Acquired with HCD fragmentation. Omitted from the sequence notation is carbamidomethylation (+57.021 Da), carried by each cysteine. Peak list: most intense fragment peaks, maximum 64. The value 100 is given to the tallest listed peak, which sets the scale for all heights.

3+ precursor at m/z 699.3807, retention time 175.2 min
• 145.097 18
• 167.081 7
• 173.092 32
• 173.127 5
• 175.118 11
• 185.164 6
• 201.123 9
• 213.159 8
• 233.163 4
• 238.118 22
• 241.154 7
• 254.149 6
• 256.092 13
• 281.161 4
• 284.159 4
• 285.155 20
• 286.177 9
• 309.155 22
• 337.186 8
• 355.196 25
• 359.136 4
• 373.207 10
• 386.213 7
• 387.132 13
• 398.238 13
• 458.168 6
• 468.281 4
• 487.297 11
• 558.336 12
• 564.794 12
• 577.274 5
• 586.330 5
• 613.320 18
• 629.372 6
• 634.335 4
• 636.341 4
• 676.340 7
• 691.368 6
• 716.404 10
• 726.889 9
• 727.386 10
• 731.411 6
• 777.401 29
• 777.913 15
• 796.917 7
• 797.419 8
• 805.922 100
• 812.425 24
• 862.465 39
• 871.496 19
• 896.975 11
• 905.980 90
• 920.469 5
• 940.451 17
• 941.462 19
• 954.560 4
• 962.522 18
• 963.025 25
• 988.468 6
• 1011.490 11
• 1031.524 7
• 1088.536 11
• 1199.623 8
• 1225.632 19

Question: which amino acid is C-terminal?
The residue is arginine (R).

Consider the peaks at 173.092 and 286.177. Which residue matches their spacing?
The peaks are 113.085 apart, matching leucine or isoleucine (L/I) with residue mass 113.084.

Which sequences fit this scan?
TAISLGTARPPPSMSAAGLAAR
Reliability: 0.99

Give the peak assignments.
y(1) = 175.118; y(5) = 487.297; y(6) = 558.336; y(7) = 629.372; y(8) = 716.404; y(11) = 1031.524; y(12) 2+ = 564.794; y(13) = 1225.632; y(13) 2+ = 613.320; y(14) 2+ = 691.368; y(15) 2+ = 726.889; y(17) 2+ = 805.922; y(18) 2+ = 862.465; y(19) 2+ = 905.980; y(20) 2+ = 962.522; b(2) = 173.092; b(3) = 286.177; b(4) = 373.207; b(9) = 871.496; y(19)-H2O 2+ = 896.975; b(4)-H2O = 355.196; b(5)-H2O = 468.281; a(2) = 145.097; IS-CO internal = 173.127; IS internal = 201.123; GTAR internal = 386.213; y(15) 2+ isotope = 727.386; y(20) 2+ isotope = 963.025

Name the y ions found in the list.
y1, y5, y6, y7, y8, y11, y12, y13, y14, y15, y17, y18, y19 and y20.

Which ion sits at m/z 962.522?
The ion observed at m/z 962.522 is y(20) 2+. It represents the last 20 residues (ISLGTARPPPSMSAAGLAAR), charge 2+.